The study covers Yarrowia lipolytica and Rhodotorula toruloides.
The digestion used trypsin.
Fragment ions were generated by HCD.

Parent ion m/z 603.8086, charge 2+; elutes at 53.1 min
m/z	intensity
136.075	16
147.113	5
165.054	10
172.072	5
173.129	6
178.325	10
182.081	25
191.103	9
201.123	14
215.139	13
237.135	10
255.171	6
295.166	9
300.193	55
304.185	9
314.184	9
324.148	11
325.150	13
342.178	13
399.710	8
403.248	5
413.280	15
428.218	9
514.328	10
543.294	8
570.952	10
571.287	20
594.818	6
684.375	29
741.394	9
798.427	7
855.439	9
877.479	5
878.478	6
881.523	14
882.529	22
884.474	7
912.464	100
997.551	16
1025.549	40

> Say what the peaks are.
182.081 y1 +Y | 295.166 y2 +L | 571.287 b5 | 684.375 b6 +L | 741.394 b7 +G | 798.427 b8 +G | 399.710 b8^2 | 855.439 b9 +G | 428.218 b9^2 | 912.464 b10 +G | 1025.549 b11 +L | 543.294 a5 | 997.551 a11 | 594.818 precursor-18^2 | 172.072 int GGG | 136.075 imm Y

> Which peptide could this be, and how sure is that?
REEGVLGGGGLY
Estimated probability: 0.99

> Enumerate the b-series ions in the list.
b5, b6, b7, b8, b9, b10 and b11.

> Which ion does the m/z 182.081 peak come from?
The ion observed at m/z 182.081 is y1. It represents the last residue (Y), charge 1+.